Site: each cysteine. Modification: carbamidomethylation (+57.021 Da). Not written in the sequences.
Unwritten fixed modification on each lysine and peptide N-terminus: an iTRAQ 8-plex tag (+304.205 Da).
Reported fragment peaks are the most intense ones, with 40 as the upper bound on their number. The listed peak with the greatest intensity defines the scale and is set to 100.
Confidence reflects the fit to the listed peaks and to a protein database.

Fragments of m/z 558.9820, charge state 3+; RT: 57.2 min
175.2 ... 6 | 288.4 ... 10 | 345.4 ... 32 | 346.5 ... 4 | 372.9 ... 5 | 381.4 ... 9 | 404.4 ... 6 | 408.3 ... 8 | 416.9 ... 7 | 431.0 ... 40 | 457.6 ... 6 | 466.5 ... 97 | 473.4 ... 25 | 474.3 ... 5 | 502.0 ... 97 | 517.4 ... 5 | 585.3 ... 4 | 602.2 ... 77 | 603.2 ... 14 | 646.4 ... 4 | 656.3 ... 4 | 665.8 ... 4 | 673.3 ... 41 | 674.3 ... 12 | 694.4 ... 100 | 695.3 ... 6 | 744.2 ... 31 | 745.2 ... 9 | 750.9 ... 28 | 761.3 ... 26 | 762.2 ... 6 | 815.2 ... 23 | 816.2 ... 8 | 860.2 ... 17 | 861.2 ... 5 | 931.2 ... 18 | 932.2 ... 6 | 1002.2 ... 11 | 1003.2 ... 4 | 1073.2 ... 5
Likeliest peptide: VLEDVAAAEQGLR
Assignment confidence: 99%
Precursor mass error: -0.8 ppm | Matched intensity: 84% | Cleavages seen: 11 of 12 | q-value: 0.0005 | Measured neutral mass: 1673.924 Da
Annotated peaks:
- 175.2: y1
- 372.9: y7(2+)
- 408.3: y8(2+)
- 466.5: b6(2+)
- 473.4: y4
- 474.3: y4 iso1
- 502.0: b7(2+)
- 517.4: b2
- 602.2: y5
- 603.2: y5 iso1
- 646.4: b3
- 656.3: y6-NH3
- 665.8: b10(2+)
- 673.3: y6
- 674.3: y6 iso1
- 694.4: b11(2+)
- 744.2: y7
- 745.2: y7 iso1
- 750.9: b12(2+)
- 761.3: b4
- 762.2: b4 iso1
- 815.2: y8
- 816.2: y8 iso1
- 860.2: b5
- 861.2: b5 iso1
- 931.2: b6
- 932.2: b6 iso1
- 1002.2: b7
- 1003.2: b7 iso1

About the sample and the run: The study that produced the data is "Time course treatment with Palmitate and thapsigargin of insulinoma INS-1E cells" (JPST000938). The sample was taken from Rattus rattus. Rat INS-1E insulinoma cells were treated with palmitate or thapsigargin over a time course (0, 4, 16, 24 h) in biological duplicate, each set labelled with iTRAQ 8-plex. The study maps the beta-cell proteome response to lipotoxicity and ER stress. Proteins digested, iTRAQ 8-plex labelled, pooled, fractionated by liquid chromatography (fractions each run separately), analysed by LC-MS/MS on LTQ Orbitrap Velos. Recorded for this sample: material: INS-1E insulinoma cells; strain: INS-1E. The protease here was trypsin. Instrument used: LTQ Orbitrap Velos. Fragmentation used: CID. The fragment scans are low resolution (about ±0.5 m/z).